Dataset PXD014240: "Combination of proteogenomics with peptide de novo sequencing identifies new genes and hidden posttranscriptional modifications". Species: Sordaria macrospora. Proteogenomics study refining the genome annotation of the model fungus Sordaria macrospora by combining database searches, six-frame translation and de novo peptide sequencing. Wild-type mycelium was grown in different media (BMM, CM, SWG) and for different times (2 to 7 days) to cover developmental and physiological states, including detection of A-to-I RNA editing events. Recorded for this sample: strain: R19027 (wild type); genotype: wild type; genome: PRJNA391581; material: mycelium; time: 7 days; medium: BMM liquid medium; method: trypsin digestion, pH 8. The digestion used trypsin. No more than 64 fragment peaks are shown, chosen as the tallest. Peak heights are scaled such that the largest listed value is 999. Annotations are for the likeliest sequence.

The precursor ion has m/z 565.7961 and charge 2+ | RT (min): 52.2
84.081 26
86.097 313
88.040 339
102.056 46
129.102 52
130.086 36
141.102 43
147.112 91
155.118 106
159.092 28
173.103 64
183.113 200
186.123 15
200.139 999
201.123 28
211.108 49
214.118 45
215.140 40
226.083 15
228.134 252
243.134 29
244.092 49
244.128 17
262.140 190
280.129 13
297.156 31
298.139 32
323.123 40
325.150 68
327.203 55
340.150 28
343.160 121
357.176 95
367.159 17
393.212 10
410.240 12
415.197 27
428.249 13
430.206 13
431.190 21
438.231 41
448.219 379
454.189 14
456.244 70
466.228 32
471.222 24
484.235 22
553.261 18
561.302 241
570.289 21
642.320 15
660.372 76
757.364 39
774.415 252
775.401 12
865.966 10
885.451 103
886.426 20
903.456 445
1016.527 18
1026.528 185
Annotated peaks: 147.112 (y1 +K) | 262.140 (y2 +D) | 448.219 (y3 +W) | 561.302 (y4 +L) | 660.372 (y5 +V) | 774.415 (y6 +N) | 903.456 (y7 +E) | 228.134 (b2 +NL) | 357.176 (b3 +E) | 471.222 (b4 +N) | 570.289 (b5 +V) | 129.102 (y1-H2O) | 130.086 (y1-NH3) | 244.128 (y2-H2O) | 430.206 (y3-H2O) | 431.190 (y3-NH3) | 885.451 (y7-H2O) | 886.426 (y7-NH3) | 211.108 (b2-NH3) | 340.150 (b3-NH3) | 454.189 (b4-NH3) | 553.261 (b5-NH3) | 200.139 (a2) | 186.123 (NV-CO internal) | 214.118 (NV internal) | 215.140 (LE-CO internal) | 226.083 (EN-H2O internal) | 243.134 (LE internal) | 244.092 (EN internal) | 325.150 (ENV-H2O internal) | 327.203 (NVL internal) | 343.160 (ENV internal) | 415.197 (LWD internal) | 456.244 (LENV internal) | 84.081 (K-NH3 immonium) | 86.097 (L/I immonium) | 88.040 (D immonium) | 102.056 (E immonium) | 159.092 (W immonium)
Peptide call: NLENVLWDK 0.99
Elemental formula: C51H79N13O16
Backbone bonds with an ion: 7 of 8
Species: Sordaria macrospora